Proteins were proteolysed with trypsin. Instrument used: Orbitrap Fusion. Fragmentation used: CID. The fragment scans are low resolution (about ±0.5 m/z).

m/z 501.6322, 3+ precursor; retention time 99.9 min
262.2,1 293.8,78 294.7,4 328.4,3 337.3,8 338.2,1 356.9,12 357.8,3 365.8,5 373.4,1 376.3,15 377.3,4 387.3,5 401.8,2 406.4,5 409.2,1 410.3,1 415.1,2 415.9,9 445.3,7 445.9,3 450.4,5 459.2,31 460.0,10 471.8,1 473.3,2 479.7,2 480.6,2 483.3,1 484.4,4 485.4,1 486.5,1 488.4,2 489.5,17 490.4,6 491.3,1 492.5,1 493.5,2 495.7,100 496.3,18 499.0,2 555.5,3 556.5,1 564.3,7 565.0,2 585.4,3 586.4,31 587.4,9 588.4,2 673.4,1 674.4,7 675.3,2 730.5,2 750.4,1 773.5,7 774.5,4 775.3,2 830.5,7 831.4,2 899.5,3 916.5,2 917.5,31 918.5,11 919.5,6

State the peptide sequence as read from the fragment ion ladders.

Converting the precursor at m/z 501.6322 (3+) to neutral mass gives 1501.875 Da.

From the C-terminus, the y series, with water plus one proton (19.018) as its origin:
y1 376.3: +357.3 = K(+229.16)
y2 489.5: +113.2 = L/I
y3 586.4: +96.9 = P
Whole peptide (MH+) minus the last y ion: 916.5 = an unassigned stretch

Start at 1.007 (a proton) and follow the b series from the N-terminus:
b? 674.4: +673.4 = perhaps K(+229.16) + S, after taking off the terminal +229.16 (order unknown)
b? 773.5: +99.1 = V
b? 830.5: +57.0 = G
b? 917.5: +87.0 = S
End of the b ladder to MH+ - H2O: 567.4 = an unassigned stretch

That gives [gap 673.4]VGSPLK[TMT6plex]; these steps do not settle the rest. Any L could be I.

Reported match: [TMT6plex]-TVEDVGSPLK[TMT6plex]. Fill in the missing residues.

The gap of 673.4 is [TMT6plex]-TVED, calculated 673.349.
Its calculated mass is 1501.876 Da, and the precursor gives 1501.875.

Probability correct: 99%
What each peak is: y1 (376.3), y2 (489.5), y3 (586.4), y3^2 (293.8), y4^2 (337.3), y5^2 (365.8), b4 (674.4), b5 (773.5), b5^2 (387.3), b6 (830.5), b7 (917.5), b7^2 (459.2), b9^2 (564.3), y5-H2O^2 (356.9), y6-H2O^2 (406.4), b7-H2O (899.5), b7-H2O^2 (450.4), b9-H2O^2 (555.5), precursor-H2O^3 (495.7), y1 isotope (377.3), y2 isotope (490.4), y3 isotope (587.4), b4 isotope (675.3), b5 isotope (774.5), b6 isotope (831.4), b7 isotope (918.5)